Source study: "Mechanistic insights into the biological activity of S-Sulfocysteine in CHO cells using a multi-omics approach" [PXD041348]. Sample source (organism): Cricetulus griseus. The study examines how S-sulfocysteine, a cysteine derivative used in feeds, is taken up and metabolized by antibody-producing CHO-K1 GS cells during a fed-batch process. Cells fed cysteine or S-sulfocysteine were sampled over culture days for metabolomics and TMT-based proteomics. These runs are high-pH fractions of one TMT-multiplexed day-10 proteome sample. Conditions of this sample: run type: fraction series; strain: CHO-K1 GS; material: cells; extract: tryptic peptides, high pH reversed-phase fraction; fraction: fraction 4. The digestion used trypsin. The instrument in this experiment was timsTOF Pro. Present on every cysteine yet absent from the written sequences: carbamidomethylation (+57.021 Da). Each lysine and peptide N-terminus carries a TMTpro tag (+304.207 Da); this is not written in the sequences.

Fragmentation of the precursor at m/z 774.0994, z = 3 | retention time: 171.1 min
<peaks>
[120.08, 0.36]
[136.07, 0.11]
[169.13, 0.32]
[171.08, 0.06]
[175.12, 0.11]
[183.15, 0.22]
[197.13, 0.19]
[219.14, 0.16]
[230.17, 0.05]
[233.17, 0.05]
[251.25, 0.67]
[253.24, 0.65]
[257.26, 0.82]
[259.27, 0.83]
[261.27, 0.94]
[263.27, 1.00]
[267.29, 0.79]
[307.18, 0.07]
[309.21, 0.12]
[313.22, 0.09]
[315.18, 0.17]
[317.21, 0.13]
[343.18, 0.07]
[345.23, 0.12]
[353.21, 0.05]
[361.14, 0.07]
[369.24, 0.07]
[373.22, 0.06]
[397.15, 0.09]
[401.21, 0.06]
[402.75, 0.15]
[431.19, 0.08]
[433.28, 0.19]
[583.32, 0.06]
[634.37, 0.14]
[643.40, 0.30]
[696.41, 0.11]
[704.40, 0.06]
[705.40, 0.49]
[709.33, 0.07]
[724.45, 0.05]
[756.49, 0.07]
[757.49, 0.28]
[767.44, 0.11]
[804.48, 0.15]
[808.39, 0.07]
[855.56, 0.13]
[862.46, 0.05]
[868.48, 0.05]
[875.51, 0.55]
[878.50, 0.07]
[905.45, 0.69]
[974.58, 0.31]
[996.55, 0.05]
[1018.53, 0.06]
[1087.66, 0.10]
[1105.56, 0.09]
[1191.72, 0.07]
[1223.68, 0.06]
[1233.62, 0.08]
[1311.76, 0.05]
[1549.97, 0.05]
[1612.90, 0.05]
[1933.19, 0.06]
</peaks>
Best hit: LSEAVAVIQSIPVFNESGR
ID confidence: 0.99
Molecular formula: C97[13C]7H171N25[15N]2O32; Theoretical neutral mass: 2319.2759 Da; Precursor error: +0.2 ppm; Intensity explained: 24%
Fragment matches:
120.08,imm. F
175.12,y1
634.37,b3
705.40,b4
709.33,y6
804.48,b5
808.39,y7
875.51,b6
905.45,y8
974.58,b7
1018.53,y9
1087.66,b8
1105.56,y10
1233.62,y11